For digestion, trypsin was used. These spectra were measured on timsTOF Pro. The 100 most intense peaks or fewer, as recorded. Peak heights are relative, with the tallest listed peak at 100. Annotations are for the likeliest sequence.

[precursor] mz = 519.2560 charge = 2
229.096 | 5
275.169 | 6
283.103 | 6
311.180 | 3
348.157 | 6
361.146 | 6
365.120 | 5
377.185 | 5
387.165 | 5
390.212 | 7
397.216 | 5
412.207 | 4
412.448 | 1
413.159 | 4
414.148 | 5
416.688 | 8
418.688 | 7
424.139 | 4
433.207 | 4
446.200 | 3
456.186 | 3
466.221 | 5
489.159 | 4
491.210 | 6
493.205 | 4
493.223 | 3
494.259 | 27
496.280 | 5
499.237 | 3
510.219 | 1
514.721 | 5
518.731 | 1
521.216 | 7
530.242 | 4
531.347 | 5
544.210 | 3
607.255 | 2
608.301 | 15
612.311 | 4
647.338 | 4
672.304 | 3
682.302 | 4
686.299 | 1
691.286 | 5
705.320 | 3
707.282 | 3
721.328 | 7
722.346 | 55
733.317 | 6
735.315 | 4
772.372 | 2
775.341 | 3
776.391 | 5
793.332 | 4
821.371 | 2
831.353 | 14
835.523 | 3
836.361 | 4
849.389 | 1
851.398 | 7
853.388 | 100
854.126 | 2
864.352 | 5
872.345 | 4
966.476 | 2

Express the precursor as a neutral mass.
1036.497 Da [(m/z − 1.00728) × 2].

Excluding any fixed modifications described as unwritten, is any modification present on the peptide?
No, there is none to report.

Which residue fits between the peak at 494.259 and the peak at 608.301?
The gap amounts to 114.042; the matching residue is asparagine (N) at residue mass 114.043.

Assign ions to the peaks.
397.216 → y3 +SYK
494.259 → y4 +P
608.301 → y5 +N
722.346 → y6 +N
853.388 → y7 +M
966.476 → y8 +I
705.320 → y6-NH3
836.361 → y7-NH3
418.688 → y7-NH3++
412.207 → b4-H2O
229.096 → internal-NN
348.157 → internal-PSY

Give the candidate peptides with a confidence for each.
AIMNNPSYK
Estimated confidence: 0.99